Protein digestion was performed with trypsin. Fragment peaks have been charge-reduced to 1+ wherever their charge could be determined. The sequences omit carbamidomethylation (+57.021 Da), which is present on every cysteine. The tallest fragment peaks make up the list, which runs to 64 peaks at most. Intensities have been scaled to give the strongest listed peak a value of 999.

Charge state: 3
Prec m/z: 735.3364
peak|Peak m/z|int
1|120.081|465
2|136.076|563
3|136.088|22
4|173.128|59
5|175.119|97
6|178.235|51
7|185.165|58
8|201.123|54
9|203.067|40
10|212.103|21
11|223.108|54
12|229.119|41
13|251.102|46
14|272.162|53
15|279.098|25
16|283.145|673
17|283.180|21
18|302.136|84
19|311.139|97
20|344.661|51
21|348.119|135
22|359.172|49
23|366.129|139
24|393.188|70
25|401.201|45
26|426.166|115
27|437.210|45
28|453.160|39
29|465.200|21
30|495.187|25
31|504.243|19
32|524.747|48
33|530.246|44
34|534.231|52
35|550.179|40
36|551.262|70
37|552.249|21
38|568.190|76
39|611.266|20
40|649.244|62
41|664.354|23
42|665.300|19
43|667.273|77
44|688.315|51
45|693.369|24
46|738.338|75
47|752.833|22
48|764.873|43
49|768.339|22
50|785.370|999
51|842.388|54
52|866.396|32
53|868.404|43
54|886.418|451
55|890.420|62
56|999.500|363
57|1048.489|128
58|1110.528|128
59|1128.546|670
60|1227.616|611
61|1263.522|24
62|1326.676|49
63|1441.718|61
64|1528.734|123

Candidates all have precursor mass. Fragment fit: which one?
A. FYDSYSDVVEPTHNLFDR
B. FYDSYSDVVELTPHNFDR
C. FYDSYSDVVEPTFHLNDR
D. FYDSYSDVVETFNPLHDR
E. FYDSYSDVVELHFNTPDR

Best fit: B

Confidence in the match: 99%
Matched peaks: {"y1+ +R": 175.119, "y3+ +FD": 437.210, "y4+ +N": 551.262, "y5+ +H": 688.315, "y5++": 344.661, "y6+ +P": 785.370, "y6++": 393.188, "y7+ +T": 886.418, "y8+ +L": 999.500, "y9+ +E": 1128.546, "y10+ +V": 1227.616, "y11+ +V": 1326.676, "y12+ +D": 1441.718, "y13+ +S": 1528.734, "y13++": 764.873, "b2+ +FY": 311.139, "b3+ +D": 426.166, "y4-NH3+": 534.231, "y6-NH3+": 768.339, "y7-H2O+": 868.404, "y9-H2O+": 1110.528, "b4-H2O+": 495.187, "a2+": 283.145, "internal VE-CO": 201.123, "internal DS": 203.067, "internal SY-CO": 223.108, "internal VE": 229.119, "internal SY": 251.102, "internal YD": 279.098, "internal SDV": 302.136, "internal YDS-H2O": 348.119, "internal YDS": 366.129, "internal SDVV": 401.201, "internal DSYS": 453.160, "internal YSDV": 465.200, "imm(F)": 120.081, "imm(Y)": 136.076}